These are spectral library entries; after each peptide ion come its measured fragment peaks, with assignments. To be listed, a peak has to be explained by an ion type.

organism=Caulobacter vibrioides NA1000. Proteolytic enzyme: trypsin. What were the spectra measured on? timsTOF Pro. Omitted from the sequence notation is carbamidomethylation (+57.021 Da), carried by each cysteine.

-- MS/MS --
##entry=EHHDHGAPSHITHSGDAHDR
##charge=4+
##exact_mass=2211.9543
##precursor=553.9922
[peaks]
328.629 = 18% [b5²⁺]
383.651 = 17% [b7-H2O²⁺]
519.194 = 33% [b4]
603.943 = 19% [y17³⁺]
614.288 = 18% [y11-H2O²⁺]
623.293 = 20% [y11²⁺]
652.288 = 26% [y6-H2O]
657.797 = 30% [y12-H2O²⁺]
670.288 = 59% [y6]
713.278 = 31% [b6]
757.322 = 72% [y7]
766.305 = 48% [b7-H2O]
779.366 = 40% [y15²⁺]
858.358 = 28% [b16²⁺]
968.391 = 19% [b9]
995.431 = 32% [y9]
1108.517 = 17% [y10]
1429.648 = 100% [y13]
Probability: 0.99

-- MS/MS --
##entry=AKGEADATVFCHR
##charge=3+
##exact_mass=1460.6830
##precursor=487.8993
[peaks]
310.137 = 10% [y4²⁺]
312.179 = 7% [y2]
363.670 = 10% [b8-H2O²⁺]
372.679 = 12% [b8²⁺]
386.204 = 10% [b4]
472.211 = 12% [y3]
602.248 = 7% [y4-NH3]
619.272 = 100% [y4]
644.305 = 10% [b12²⁺]
718.343 = 53% [y5]
726.334 = 7% [b8-H2O]
727.326 = 11% [b8-NH3]
744.360 = 8% [b8]
Probability: 0.99